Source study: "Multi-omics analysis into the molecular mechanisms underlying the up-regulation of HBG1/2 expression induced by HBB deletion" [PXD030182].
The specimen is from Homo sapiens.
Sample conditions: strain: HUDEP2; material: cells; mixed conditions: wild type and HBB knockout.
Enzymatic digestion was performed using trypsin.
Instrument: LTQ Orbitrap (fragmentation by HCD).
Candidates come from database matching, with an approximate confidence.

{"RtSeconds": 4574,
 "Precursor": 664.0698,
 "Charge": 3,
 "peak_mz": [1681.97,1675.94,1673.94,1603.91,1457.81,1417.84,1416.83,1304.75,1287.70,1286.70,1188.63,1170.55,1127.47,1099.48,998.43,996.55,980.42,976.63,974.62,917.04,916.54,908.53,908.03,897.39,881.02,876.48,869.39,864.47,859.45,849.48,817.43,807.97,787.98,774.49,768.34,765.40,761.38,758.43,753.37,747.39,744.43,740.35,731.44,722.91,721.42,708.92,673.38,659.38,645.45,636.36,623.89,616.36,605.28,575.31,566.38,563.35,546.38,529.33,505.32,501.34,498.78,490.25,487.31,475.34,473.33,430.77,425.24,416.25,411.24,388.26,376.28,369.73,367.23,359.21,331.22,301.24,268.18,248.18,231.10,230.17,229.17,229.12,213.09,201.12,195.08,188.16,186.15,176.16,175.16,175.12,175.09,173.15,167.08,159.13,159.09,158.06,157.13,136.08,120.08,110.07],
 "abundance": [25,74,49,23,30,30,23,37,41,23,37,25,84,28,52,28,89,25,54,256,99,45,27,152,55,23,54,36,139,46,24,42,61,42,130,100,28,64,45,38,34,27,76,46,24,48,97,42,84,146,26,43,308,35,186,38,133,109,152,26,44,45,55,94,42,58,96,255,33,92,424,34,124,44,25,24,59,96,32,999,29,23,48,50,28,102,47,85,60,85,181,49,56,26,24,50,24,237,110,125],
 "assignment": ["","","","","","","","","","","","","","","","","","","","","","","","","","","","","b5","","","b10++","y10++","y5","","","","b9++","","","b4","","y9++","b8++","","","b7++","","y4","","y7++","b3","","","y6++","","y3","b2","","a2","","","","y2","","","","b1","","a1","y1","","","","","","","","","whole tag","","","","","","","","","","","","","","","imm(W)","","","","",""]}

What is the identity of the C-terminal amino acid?
The residue is lysine (K).

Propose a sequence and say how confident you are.
(tmt)-WISQDK(tmt)EVAVK(tmt) [0.99]